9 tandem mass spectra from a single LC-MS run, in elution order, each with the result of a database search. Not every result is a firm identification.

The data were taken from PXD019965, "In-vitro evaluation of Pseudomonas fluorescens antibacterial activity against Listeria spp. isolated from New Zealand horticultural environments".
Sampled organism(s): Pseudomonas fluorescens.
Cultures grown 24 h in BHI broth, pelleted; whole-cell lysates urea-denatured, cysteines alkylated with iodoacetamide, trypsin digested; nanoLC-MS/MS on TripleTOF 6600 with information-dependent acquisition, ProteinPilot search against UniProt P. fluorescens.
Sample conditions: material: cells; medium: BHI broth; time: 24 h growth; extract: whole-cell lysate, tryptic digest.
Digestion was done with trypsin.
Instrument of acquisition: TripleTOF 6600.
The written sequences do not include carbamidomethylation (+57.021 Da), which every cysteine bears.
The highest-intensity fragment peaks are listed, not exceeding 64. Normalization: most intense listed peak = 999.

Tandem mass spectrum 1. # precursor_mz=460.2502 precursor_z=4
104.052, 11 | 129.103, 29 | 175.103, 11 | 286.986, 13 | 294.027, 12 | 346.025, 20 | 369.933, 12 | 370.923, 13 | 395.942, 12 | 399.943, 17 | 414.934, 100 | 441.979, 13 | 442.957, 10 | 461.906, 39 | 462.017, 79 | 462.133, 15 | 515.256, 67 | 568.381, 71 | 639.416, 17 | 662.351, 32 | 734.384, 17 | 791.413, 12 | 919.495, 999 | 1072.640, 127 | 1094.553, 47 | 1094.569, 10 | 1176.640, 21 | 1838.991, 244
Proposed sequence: MAEANKTAPSPTAPVKPK
Confidence in the match: low, 60%
Could also be: another sequence or form (low, 40%)
Assignments:
104.052, 11 [imm. M] | 129.103, 29 [y(1)-H2O] | 175.103, 11 [?] | 286.986, 13 [?] | 294.027, 12 [?] | 346.025, 20 [?] | 369.933, 12 [?] | 370.923, 13 [?] | 395.942, 12 [?] | 399.943, 17 [?] | 414.934, 100 [?] | 441.979, 13 [?] | 442.957, 10 [?] | 461.906, 39 [?] | 462.017, 79 [?] | 462.133, 15 [?] | 515.256, 67 [?] | 568.381, 71 [y(5)] | 639.416, 17 [y(6)] | 662.351, 32 [?] | 734.384, 17 [?] | 791.413, 12 [?] | 919.495, 999 [prec(2+)] | 1072.640, 127 [?] | 1094.553, 47 [?] | 1094.569, 10 [?] | 1176.640, 21 [y(12)-NH3] | 1838.991, 244 [?]

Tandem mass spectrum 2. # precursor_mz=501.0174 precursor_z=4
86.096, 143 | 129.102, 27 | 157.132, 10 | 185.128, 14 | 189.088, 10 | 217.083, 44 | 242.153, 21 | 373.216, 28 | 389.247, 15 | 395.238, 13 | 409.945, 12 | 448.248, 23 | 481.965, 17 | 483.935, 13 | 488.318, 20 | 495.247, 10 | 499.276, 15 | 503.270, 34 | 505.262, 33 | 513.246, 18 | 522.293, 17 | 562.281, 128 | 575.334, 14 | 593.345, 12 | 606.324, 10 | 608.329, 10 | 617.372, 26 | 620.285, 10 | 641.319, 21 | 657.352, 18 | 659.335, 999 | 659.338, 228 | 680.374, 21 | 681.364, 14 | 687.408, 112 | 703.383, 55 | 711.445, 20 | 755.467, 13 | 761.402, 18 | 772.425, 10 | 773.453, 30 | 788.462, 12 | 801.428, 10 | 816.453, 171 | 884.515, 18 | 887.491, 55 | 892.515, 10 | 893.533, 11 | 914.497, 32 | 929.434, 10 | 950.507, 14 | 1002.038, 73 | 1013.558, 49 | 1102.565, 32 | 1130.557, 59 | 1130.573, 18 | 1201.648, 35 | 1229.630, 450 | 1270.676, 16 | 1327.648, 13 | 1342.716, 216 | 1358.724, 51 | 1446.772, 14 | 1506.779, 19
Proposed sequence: SEEEKKTAGGIVLPGSAAEK
Confidence in the match: high, 90%
Could also be: none close
Modifications: none
Matched intensity: 59%
Species: Pseudomonas fluorescens
Assignments:
86.096, 143 [imm. L/I] | 129.102, 27 [y(1)-H2O] | 157.132, 10 [?] | 185.128, 14 [?] | 189.088, 10 [a(2)] | 217.083, 44 [b(2)] | 242.153, 21 [?] | 373.216, 28 [?] | 389.247, 15 [?] | 395.238, 13 [?] | 409.945, 12 [?] | 448.248, 23 [b(13)(3+)] | 481.965, 17 [?] | 483.935, 13 [?] | 488.318, 20 [?] | 495.247, 10 [?] | 499.276, 15 [?] | 503.270, 34 [?] | 505.262, 33 [y(5)] | 513.246, 18 [?] | 522.293, 17 [?] | 562.281, 128 [y(6)] | 575.334, 14 [?] | 593.345, 12 [?] | 606.324, 10 [b(12)-H2O(2+)] | 608.329, 10 [?] | 617.372, 26 [?] | 620.285, 10 [?] | 641.319, 21 [y(7)-H2O] | 657.352, 18 [?] | 659.335, 999 [y(7)] | 659.338, 228 [?] | 680.374, 21 [?] | 681.364, 14 [?] | 687.408, 112 [?] | 703.383, 55 [?] | 711.445, 20 [?] | 755.467, 13 [?] | 761.402, 18 [?] | 772.425, 10 [y(8)] | 773.453, 30 [?] | 788.462, 12 [?] | 801.428, 10 [?] | 816.453, 171 [?] | 884.515, 18 [?] | 887.491, 55 [?] | 892.515, 10 [?] | 893.533, 11 [?] | 914.497, 32 [?] | 929.434, 10 [?] | 950.507, 14 [?] | 1002.038, 73 [?] | 1013.558, 49 [?] | 1102.565, 32 [?] | 1130.557, 59 [?] | 1130.573, 18 [b(11)] | 1201.648, 35 [a(12)] | 1229.630, 450 [b(12)] | 1270.676, 16 [y(14)] | 1327.648, 13 [?] | 1342.716, 216 [b(13)] | 1358.724, 51 [?] | 1446.772, 14 [?] | 1506.779, 19 [?]

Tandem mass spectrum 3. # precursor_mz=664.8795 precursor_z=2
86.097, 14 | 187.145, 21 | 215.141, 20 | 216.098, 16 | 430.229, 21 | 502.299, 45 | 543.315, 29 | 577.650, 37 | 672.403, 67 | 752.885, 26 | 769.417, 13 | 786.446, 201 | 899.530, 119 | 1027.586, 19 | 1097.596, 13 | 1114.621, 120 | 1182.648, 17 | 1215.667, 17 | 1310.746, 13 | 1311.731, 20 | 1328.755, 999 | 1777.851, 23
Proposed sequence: LTSQINGLGQAVK
Confidence in the match: moderate, 70%
Could also be: ITSQINGLGQAVK (very low, 25%)
Assignments for the leading candidate:
86.097, 14 [imm. L/I] | 187.145, 21 [a(2)] | 215.141, 20 [b(2)] | 216.098, 16 [?] | 430.229, 21 [b(4)] | 502.299, 45 [y(5)] | 543.315, 29 [b(5)] | 577.650, 37 [?] | 672.403, 67 [y(7)] | 752.885, 26 [?] | 769.417, 13 [y(8)-NH3] | 786.446, 201 [y(8)] | 899.530, 119 [y(9)] | 1027.586, 19 [y(10)] | 1097.596, 13 [y(11)-NH3] | 1114.621, 120 [y(11)] | 1182.648, 17 [b(12)] | 1215.667, 17 [y(12)] | 1310.746, 13 [?] | 1311.731, 20 [?] | 1328.755, 999 [prec] | 1777.851, 23 [?]

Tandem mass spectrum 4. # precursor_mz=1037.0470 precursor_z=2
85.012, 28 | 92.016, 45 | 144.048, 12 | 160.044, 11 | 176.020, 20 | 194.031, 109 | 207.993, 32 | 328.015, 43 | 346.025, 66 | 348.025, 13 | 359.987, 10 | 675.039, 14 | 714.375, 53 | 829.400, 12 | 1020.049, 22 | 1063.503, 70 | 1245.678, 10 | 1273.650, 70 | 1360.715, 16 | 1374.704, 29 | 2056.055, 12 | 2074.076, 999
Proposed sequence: IASITDVTPIPHNGCRPPK
Confidence in the match: low, 60%
Could also be: another sequence or form (low, 40%)
Assignments:
85.012, 28 [?] | 92.016, 45 [?] | 144.048, 12 [?] | 160.044, 11 [?] | 176.020, 20 [?] | 194.031, 109 [?] | 207.993, 32 [?] | 328.015, 43 [?] | 346.025, 66 [?] | 348.025, 13 [?] | 359.987, 10 [?] | 675.039, 14 [?] | 714.375, 53 [y(6)] | 829.400, 12 [?] | 1020.049, 22 [?] | 1063.503, 70 [?] | 1245.678, 10 [b(12)] | 1273.650, 70 [?] | 1360.715, 16 [?] | 1374.704, 29 [?] | 2056.055, 12 [?] | 2074.076, 999 [?]

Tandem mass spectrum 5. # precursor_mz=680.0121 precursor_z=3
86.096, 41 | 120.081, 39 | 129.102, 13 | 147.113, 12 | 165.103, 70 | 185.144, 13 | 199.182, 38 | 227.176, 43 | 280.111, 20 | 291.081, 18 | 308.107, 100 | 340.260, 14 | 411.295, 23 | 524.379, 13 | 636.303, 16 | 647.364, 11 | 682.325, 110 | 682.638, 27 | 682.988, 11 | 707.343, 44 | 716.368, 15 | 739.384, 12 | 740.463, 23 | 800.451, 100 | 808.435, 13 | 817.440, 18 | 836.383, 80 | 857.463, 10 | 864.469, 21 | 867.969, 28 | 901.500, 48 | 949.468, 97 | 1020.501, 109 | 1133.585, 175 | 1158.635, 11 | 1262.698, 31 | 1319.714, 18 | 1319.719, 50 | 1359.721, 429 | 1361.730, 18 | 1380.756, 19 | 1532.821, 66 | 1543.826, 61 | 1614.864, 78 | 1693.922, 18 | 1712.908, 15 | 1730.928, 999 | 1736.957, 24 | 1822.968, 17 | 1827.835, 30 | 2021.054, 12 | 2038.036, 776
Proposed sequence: FCPTGGVGPANIKNYMALK
Confidence in the match: high, 90%
Could also be: none close
Modifications: only the fixed ones
Matched intensity: 54%
Assignments:
86.096, 41 [imm. L/I] | 120.081, 39 [imm. F] | 129.102, 13 [y(1)-H2O] | 147.113, 12 [y(1)] | 165.103, 70 [?] | 185.144, 13 [?] | 199.182, 38 [?] | 227.176, 43 [?] | 280.111, 20 [a(2)] | 291.081, 18 [?] | 308.107, 100 [b(2)] | 340.260, 14 [?] | 411.295, 23 [?] | 524.379, 13 [?] | 636.303, 16 [?] | 647.364, 11 [?] | 682.325, 110 [?] | 682.638, 27 [?] | 682.988, 11 [?] | 707.343, 44 [b(14)(2+)] | 716.368, 15 [?] | 739.384, 12 [y(6)] | 740.463, 23 [?] | 800.451, 100 [?] | 808.435, 13 [y(16)-H2O(2+)] | 817.440, 18 [y(16)(2+)] | 836.383, 80 [?] | 857.463, 10 [y(17)-NH3(2+)] | 864.469, 21 [?] | 867.969, 28 [?] | 901.500, 48 [?] | 949.468, 97 [?] | 1020.501, 109 [?] | 1133.585, 175 [?] | 1158.635, 11 [?] | 1262.698, 31 [y(11)] | 1319.714, 18 [y(12)] | 1319.719, 50 [?] | 1359.721, 429 [?] | 1361.730, 18 [?] | 1380.756, 19 [?] | 1532.821, 66 [y(15)] | 1543.826, 61 [?] | 1614.864, 78 [?] | 1693.922, 18 [?] | 1712.908, 15 [y(17)-H2O] | 1730.928, 999 [y(17)] | 1736.957, 24 [?] | 1822.968, 17 [?] | 1827.835, 30 [?] | 2021.054, 12 [?] | 2038.036, 776 [prec]
Another precursor seems to contribute: IILALEAEQMTK (2+, m/z 680.38): b(2) 227.176, b(3) 340.260, b(4) 411.295, b(5) 524.379, y(5) 636.303, y(7) 836.383, y(8) 949.468, y(9) 1020.501, y(10) 1133.585

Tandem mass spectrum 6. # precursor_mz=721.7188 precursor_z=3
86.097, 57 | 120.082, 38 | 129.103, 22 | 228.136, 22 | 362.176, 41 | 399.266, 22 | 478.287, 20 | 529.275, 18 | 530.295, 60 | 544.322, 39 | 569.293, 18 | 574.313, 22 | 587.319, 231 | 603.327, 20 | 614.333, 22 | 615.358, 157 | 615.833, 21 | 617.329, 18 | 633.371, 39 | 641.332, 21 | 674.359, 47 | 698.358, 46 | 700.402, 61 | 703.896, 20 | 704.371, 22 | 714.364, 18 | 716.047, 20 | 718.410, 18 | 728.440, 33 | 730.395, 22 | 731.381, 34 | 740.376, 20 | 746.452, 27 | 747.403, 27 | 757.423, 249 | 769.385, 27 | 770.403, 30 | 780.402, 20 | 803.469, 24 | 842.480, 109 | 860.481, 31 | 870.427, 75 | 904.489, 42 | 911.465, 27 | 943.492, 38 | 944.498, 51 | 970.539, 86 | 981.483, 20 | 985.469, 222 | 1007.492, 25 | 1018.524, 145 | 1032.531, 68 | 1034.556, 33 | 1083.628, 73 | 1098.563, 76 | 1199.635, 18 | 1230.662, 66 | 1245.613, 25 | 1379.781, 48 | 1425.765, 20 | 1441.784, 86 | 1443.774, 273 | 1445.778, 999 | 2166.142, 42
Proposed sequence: YVKEILGNDINFGIGPAGTGK
Confidence in the match: very high, 99%
Could also be: none close
Modifications: none
Matched intensity: 30%
Assignments:
86.097, 57 [imm. L/I] | 120.082, 38 [imm. F] | 129.103, 22 [y(1)-H2O] | 228.136, 22 [internal GIG] | 362.176, 41 [?] | 399.266, 22 [?] | 478.287, 20 [?] | 529.275, 18 [?] | 530.295, 60 [y(6)] | 544.322, 39 [?] | 569.293, 18 [y(7)-H2O] | 574.313, 22 [?] | 587.319, 231 [y(7)] | 603.327, 20 [?] | 614.333, 22 [?] | 615.358, 157 [b(5)-H2O] | 615.833, 21 [?] | 617.329, 18 [?] | 633.371, 39 [b(5)] | 641.332, 21 [?] | 674.359, 47 [?] | 698.358, 46 [?] | 700.402, 61 [y(8)] | 703.896, 20 [?] | 704.371, 22 [?] | 714.364, 18 [?] | 716.047, 20 [prec-NH3(3+)] | 718.410, 18 [?] | 728.440, 33 [b(6)-H2O] | 730.395, 22 [?] | 731.381, 34 [?] | 740.376, 20 [?] | 746.452, 27 [b(6)] | 747.403, 27 [?] | 757.423, 249 [y(9)] | 769.385, 27 [?] | 770.403, 30 [?] | 780.402, 20 [b(14)-NH3(2+)] | 803.469, 24 [b(7)] | 842.480, 109 [?] | 860.481, 31 [?] | 870.427, 75 [?] | 904.489, 42 [y(10)] | 911.465, 27 [?] | 943.492, 38 [?] | 944.498, 51 [?] | 970.539, 86 [?] | 981.483, 20 [?] | 985.469, 222 [?] | 1007.492, 25 [?] | 1018.524, 145 [y(11)] | 1032.531, 68 [b(9)] | 1034.556, 33 [?] | 1083.628, 73 [?] | 1098.563, 76 [?] | 1199.635, 18 [?] | 1230.662, 66 [?] | 1245.613, 25 [?] | 1379.781, 48 [?] | 1425.765, 20 [?] | 1441.784, 86 [?] | 1443.774, 273 [?] | 1445.778, 999 [?] | 2166.142, 42 [?]

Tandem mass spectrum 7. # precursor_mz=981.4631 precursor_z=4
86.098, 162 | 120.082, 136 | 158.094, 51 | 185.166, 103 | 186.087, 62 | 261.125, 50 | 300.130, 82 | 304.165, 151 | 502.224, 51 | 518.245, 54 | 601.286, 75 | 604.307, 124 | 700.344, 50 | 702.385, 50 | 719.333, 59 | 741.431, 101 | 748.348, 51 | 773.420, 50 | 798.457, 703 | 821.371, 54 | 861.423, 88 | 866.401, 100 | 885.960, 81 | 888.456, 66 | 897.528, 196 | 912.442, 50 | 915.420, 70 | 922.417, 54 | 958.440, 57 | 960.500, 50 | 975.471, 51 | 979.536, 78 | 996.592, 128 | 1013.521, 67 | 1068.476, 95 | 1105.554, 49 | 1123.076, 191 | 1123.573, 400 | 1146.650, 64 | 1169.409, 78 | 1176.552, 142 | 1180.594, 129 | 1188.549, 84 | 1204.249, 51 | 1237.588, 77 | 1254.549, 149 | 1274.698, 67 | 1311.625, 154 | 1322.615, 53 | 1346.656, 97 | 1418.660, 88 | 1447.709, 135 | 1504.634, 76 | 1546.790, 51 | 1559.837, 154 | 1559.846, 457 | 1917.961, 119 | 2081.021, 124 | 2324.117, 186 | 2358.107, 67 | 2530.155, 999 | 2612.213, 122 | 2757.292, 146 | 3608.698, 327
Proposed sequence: VIFPSTSEVYGMCQDQYFDEDTSNLVVGPVNKQR
Confidence in the match: high, 90%
Could also be: none close
Modifications: only the fixed ones
Matched intensity: 39%
Species: Pseudomonas fluorescens
Assignments:
86.098, 162 [imm. L/I] | 120.082, 136 [imm. F] | 158.094, 51 [y(1)-NH3] | 185.166, 103 [a(2)] | 186.087, 62 [?] | 261.125, 50 [?] | 300.130, 82 [?] | 304.165, 151 [?] | 502.224, 51 [?] | 518.245, 54 [?] | 601.286, 75 [internal PSTSEV] | 604.307, 124 [?] | 700.344, 50 [?] | 702.385, 50 [?] | 719.333, 59 [?] | 741.431, 101 [y(6)] | 748.348, 51 [?] | 773.420, 50 [?] | 798.457, 703 [y(7)] | 821.371, 54 [?] | 861.423, 88 [b(8)] | 866.401, 100 [?] | 885.960, 81 [y(16)(2+)] | 888.456, 66 [?] | 897.528, 196 [y(8)] | 912.442, 50 [?] | 915.420, 70 [?] | 922.417, 54 [?] | 958.440, 57 [?] | 960.500, 50 [b(9)] | 975.471, 51 [?] | 979.536, 78 [?] | 996.592, 128 [y(9)] | 1013.521, 67 [?] | 1068.476, 95 [?] | 1105.554, 49 [b(10)-H2O] | 1123.076, 191 [?] | 1123.573, 400 [b(10)] | 1146.650, 64 [?] | 1169.409, 78 [?] | 1176.552, 142 [?] | 1180.594, 129 [b(11)] | 1188.549, 84 [y(31)(3+)] | 1204.249, 51 [?] | 1237.588, 77 [?] | 1254.549, 149 [?] | 1274.698, 67 [?] | 1311.625, 154 [b(12)] | 1322.615, 53 [?] | 1346.656, 97 [?] | 1418.660, 88 [?] | 1447.709, 135 [?] | 1504.634, 76 [?] | 1546.790, 51 [?] | 1559.837, 154 [?] | 1559.846, 457 [?] | 1917.961, 119 [y(17)] | 2081.021, 124 [y(18)] | 2324.117, 186 [y(20)] | 2358.107, 67 [?] | 2530.155, 999 [?] | 2612.213, 122 [y(22)] | 2757.292, 146 [?] | 3608.698, 327 [?]

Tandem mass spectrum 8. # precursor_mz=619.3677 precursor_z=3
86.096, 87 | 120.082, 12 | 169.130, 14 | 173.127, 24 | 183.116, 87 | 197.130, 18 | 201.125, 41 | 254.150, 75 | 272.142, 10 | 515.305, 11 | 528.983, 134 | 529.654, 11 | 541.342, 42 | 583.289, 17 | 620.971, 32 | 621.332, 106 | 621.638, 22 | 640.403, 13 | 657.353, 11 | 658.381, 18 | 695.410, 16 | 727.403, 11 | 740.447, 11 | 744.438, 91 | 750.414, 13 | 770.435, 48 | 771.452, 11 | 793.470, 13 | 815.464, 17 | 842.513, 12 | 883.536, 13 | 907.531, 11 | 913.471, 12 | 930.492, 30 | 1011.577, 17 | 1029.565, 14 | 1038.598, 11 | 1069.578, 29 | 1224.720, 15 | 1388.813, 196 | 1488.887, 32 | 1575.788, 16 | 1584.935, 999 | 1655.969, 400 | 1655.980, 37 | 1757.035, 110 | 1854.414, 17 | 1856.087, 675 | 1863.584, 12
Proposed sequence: VTAPVFGLFQRVPVIGR
Confidence in the match: high, 90%
Could also be: none close
Modifications: none
Matched intensity: 73%
Species: Pseudomonas fluorescens
Assignments:
86.096, 87 [imm. L/I] | 120.082, 12 [imm. F] | 169.130, 14 [?] | 173.127, 24 [a(2)] | 183.116, 87 [b(2)-H2O] | 197.130, 18 [internal PV] | 201.125, 41 [b(2)] | 254.150, 75 [b(3)-H2O] | 272.142, 10 [?] | 515.305, 11 [?] | 528.983, 134 [y(14)(3+)] | 529.654, 11 [?] | 541.342, 42 [y(5)] | 583.289, 17 [?] | 620.971, 32 [?] | 621.332, 106 [?] | 621.638, 22 [?] | 640.403, 13 [y(6)] | 657.353, 11 [?] | 658.381, 18 [b(12)(2+)] | 695.410, 16 [?] | 727.403, 11 [?] | 740.447, 11 [?] | 744.438, 91 [y(13)(2+)] | 750.414, 13 [?] | 770.435, 48 [?] | 771.452, 11 [?] | 793.470, 13 [?] | 815.464, 17 [?] | 842.513, 12 [?] | 883.536, 13 [?] | 907.531, 11 [y(8)-NH3] | 913.471, 12 [?] | 930.492, 30 [?] | 1011.577, 17 [?] | 1029.565, 14 [?] | 1038.598, 11 [?] | 1069.578, 29 [?] | 1224.720, 15 [y(11)-NH3] | 1388.813, 196 [y(12)] | 1488.887, 32 [?] | 1575.788, 16 [?] | 1584.935, 999 [y(14)] | 1655.969, 400 [?] | 1655.980, 37 [y(15)] | 1757.035, 110 [y(16)] | 1854.414, 17 [?] | 1856.087, 675 [prec] | 1863.584, 12 [?]

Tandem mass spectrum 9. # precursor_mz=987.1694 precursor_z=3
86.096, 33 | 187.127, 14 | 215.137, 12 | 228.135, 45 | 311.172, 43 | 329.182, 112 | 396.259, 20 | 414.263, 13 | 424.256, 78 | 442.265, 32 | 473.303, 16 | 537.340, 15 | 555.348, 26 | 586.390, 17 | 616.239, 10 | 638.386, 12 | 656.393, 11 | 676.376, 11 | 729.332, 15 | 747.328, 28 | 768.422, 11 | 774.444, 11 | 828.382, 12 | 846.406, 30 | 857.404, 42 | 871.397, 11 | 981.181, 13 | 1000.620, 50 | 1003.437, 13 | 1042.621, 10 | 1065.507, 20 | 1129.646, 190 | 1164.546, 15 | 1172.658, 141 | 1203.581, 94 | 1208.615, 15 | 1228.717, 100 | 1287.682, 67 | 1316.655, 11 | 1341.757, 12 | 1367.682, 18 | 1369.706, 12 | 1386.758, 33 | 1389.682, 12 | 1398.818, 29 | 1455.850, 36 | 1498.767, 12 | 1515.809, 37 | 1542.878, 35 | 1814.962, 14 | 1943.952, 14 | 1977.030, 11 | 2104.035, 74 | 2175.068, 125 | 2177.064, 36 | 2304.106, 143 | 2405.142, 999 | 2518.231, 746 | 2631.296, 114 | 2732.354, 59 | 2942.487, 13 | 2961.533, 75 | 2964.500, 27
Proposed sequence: LNTIITEACEGLEEVDGDLIQRETLK
Confidence in the match: very high, 99%
Could also be: none close
Modifications: only the fixed ones
Matched intensity: 75%
Assignments:
86.096, 33 [imm. L/I] | 187.127, 14 [?] | 215.137, 12 [internal TI] | 228.135, 45 [b(2)] | 311.172, 43 [b(3)-H2O] | 329.182, 112 [b(3)] | 396.259, 20 [?] | 414.263, 13 [?] | 424.256, 78 [b(4)-H2O] | 442.265, 32 [b(4)] | 473.303, 16 [?] | 537.340, 15 [b(5)-H2O] | 555.348, 26 [b(5)] | 586.390, 17 [?] | 616.239, 10 [?] | 638.386, 12 [b(6)-H2O] | 656.393, 11 [b(6)] | 676.376, 11 [?] | 729.332, 15 [?] | 747.328, 28 [?] | 768.422, 11 [b(7)-NH3] | 774.444, 11 [y(6)] | 828.382, 12 [?] | 846.406, 30 [?] | 857.404, 42 [?] | 871.397, 11 [?] | 981.181, 13 [prec-H2O(3+)] | 1000.620, 50 [y(8)] | 1003.437, 13 [?] | 1042.621, 10 [?] | 1065.507, 20 [?] | 1129.646, 190 [?] | 1164.546, 15 [?] | 1172.658, 141 [y(10)] | 1203.581, 94 [?] | 1208.615, 15 [?] | 1228.717, 100 [?] | 1287.682, 67 [y(11)] | 1316.655, 11 [?] | 1341.757, 12 [?] | 1367.682, 18 [?] | 1369.706, 12 [y(12)-NH3] | 1386.758, 33 [y(12)] | 1389.682, 12 [?] | 1398.818, 29 [?] | 1455.850, 36 [?] | 1498.767, 12 [y(13)-NH3] | 1515.809, 37 [y(13)] | 1542.878, 35 [?] | 1814.962, 14 [y(16)] | 1943.952, 14 [?] | 1977.030, 11 [?] | 2104.035, 74 [y(18)] | 2175.068, 125 [y(19)] | 2177.064, 36 [?] | 2304.106, 143 [y(20)] | 2405.142, 999 [y(21)] | 2518.231, 746 [y(22)] | 2631.296, 114 [y(23)] | 2732.354, 59 [y(24)] | 2942.487, 13 [?] | 2961.533, 75 [?] | 2964.500, 27 [?]